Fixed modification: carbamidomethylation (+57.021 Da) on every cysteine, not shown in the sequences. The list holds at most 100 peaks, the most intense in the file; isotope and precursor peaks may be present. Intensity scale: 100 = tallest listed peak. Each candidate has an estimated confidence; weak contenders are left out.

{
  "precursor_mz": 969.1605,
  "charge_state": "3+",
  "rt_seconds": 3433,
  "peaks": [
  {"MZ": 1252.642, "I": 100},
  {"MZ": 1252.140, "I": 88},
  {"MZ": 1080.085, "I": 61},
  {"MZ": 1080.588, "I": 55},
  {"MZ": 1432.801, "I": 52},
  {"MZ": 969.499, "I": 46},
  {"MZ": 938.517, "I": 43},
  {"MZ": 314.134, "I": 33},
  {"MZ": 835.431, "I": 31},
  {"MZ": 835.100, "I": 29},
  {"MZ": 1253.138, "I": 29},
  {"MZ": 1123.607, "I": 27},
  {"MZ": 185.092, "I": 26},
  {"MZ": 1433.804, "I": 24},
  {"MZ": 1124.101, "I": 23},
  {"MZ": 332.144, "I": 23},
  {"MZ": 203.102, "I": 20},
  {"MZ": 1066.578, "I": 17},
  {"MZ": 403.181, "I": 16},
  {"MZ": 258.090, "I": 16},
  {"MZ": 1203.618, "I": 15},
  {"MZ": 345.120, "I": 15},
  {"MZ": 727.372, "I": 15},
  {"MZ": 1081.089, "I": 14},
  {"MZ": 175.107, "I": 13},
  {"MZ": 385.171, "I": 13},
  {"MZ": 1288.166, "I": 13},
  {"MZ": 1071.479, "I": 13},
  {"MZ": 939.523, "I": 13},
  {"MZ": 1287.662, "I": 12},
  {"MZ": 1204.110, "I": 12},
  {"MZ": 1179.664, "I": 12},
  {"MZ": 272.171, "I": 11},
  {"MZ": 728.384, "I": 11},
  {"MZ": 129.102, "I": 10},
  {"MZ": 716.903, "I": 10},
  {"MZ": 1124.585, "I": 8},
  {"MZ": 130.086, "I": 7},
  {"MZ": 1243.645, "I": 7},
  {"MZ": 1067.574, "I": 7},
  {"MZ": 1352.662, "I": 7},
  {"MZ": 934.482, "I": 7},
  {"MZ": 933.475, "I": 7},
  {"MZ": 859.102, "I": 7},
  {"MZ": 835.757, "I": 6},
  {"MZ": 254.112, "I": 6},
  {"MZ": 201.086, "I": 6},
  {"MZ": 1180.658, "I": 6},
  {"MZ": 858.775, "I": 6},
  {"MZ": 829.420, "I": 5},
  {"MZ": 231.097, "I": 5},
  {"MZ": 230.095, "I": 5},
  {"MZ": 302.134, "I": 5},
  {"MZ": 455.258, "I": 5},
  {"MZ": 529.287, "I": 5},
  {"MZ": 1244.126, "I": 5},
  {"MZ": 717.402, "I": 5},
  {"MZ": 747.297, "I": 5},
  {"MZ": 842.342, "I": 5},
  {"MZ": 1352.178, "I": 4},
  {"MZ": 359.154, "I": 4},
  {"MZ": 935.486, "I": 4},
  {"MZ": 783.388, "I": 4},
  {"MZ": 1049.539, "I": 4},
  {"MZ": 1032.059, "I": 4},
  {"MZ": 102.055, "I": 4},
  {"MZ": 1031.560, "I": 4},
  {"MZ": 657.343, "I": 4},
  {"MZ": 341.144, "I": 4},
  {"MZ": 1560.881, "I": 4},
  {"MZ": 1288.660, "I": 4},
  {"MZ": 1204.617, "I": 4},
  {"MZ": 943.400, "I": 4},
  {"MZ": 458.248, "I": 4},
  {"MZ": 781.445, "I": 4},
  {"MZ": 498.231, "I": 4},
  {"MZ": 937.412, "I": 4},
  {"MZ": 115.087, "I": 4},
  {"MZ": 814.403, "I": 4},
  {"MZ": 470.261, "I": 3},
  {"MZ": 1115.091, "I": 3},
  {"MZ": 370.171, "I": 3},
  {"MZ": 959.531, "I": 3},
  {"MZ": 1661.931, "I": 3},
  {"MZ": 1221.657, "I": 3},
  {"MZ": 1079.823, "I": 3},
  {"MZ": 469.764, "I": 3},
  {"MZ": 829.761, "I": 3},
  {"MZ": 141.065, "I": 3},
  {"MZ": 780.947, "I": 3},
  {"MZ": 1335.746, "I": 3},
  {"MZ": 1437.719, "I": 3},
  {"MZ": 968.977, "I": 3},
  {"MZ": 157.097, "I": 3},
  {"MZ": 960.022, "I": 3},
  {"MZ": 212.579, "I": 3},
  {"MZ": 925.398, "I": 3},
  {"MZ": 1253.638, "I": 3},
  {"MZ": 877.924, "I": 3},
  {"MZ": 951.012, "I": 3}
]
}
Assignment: TTEAPCSPGSQQTKPGVIQPLAQAWPR (confidence 0.99)
Mods: only the fixed ones; Formula: C126H201N37O40S; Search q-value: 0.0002; From protein: Protein scribble homolog (Scrib, Q80U72); Protein positions: 1278-1304; Neutral mass: 2904.460 Da
Ions assigned:
mz,ion
102.055,imm. E
129.102,internal GV-CO
157.097,internal GV
175.107,a2
185.092,b2-H2O
201.086,internal EA
203.102,b2
230.095,internal PC-CO
231.097,internal TE
258.090,internal PC
272.171,y2
302.134,internal TEA
314.134,b3-H2O
332.144,b3
345.120,internal PCS
370.171,internal PGSQ
385.171,b4-H2O
403.181,b4
455.258,internal QTKP
458.248,y3
469.764,y8^2
470.261,y8^2 M+1
498.231,internal PGSQQ
529.287,y4
657.343,y5
716.903,y13^2
717.402,y13^2 M+1
747.297,b7
780.947,y14^2
781.445,y14^2 M+1
858.775,y24^3
859.102,y24^3 M+1
935.486,y26^3
938.517,y8
939.523,y8 M+1
951.012,y17-NH3^2
959.531,y17^2
960.022,y17^2 M+1
1031.560,y19^2
1032.059,y19^2 M+1
1049.539,y9-NH3
1066.578,y9
1067.574,y9 M+1
1080.085,y20^2
1080.588,y20^2 M+1
1081.089,y20^2 M+2
1115.091,y21-NH3^2
1123.607,y21^2
1124.101,y21^2 M+1
1124.585,y21^2 M+2
1179.664,y10
1180.658,y10 M+1
1203.618,y22^2
1204.110,y22^2 M+1
1204.617,y22^2 M+2
1243.645,y23-NH3^2
1244.126,y23-NH3^2 M+1
1252.140,y23^2
1252.642,y23^2 M+1
1253.138,y23^2 M+2
1253.638,y23^2 M+3
1287.662,y24^2
1288.166,y24^2 M+1
1288.660,y24^2 M+2
1335.746,y12
1352.178,y25^2
1352.662,y25^2 M+1
1432.801,y13
1433.804,y13 M+1
1560.881,y14
1661.931,y15

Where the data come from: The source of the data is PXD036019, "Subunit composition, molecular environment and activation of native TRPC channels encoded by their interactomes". Organisms in this study: Mus musculus and Rattus norvegicus. Conditions of this sample: material: brain plasma membrane-enriched fraction; genotype: TRPC1 knockout; treatment: affinity purification with anti-TRPC1 antibodies (1A+1B); extract: solubilised in ComplexioLyte CL-91. The protease here was trypsin.